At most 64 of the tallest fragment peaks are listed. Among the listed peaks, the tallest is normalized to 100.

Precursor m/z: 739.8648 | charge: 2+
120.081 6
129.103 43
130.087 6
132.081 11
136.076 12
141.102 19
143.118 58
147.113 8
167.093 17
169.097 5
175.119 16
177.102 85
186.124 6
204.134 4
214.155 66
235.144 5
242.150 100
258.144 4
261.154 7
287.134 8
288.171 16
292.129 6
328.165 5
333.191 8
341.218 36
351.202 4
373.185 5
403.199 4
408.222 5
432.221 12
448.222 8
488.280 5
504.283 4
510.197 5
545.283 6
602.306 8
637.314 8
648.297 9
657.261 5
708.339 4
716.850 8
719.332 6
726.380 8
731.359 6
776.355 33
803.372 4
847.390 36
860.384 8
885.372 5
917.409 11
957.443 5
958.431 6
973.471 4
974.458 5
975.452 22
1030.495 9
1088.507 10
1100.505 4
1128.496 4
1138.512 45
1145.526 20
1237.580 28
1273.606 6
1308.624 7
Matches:
  (cam)-LAVYQAGASEGAER 0.85
Elemental formula: C62H99N19O23 | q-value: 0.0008 | Order taken from the database: S9-E10, G11-E13
Peak labels:
136.076  immonium Y
143.118  a1
175.119  y1
214.155  a2
242.150  b2
287.134  y2-NH3
292.129  YQ internal
328.165  QAGA internal
341.218  b3
432.221  y4
504.283  b4
648.297  y6
719.332  y7
731.359  parent-NH3 2+
776.355  y8
847.390  y9
957.443  y10-H2O
958.431  y10-NH3
975.452  y10
1030.495  b10-NH3
1138.512  y11
1237.580  y12
1308.624  y13

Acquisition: The digesting enzyme was trypsin. The peptide ions were fragmented by HCD; the mass spectrometer was Q Exactive HF.